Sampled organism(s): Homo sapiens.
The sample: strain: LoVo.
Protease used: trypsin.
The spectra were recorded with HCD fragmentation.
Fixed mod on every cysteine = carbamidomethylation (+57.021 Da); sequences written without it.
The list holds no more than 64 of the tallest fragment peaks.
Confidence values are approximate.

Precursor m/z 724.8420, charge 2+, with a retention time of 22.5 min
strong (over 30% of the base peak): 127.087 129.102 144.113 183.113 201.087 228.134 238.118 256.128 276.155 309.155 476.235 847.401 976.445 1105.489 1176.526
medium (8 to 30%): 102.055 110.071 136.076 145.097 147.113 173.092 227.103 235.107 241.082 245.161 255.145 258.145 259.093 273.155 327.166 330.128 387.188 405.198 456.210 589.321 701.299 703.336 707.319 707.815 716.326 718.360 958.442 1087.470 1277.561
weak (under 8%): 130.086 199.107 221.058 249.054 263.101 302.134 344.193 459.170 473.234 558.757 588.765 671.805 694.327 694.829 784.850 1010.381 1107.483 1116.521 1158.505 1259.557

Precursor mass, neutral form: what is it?
The expression (m/z − 1.00728) × 2 evaluates to 1447.669 Da.

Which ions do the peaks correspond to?
y10 1176.53, y8 976.45, y9 1105.49, b2-NH3 256.13, y4 476.24, y7 847.40, a1 144.11, internal AE 201.09, y2 276.16, y1-H2O 129.10, y5 589.32, internal TA 173.09, y6 718.36, b2 273.16, y3 405.20, y1 147.11, y3-H2O 387.19, y2-H2O 258.15, y11 1277.56, precursor-NH3++ 716.33, internal EE 259.09, b3-NH3 327.17, b4-NH3 456.21, y8-H2O 958.44, y9-H2O 1087.47, internal EE-H2O 241.08, a2 245.16, immonium E 102.06, internal TA-CO 145.10, b2-H2O 255.15, internal AEE 330.13, b4 473.23, b3 344.19, y1-NH3 130.09, y10-H2O 1158.51, y10++ 588.77, internal AEEE 459.17, y11-H2O 1259.56, internal TAE 302.13

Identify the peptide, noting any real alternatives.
{"(carb)-KTAEEEELAEEK": "secure, 99%"}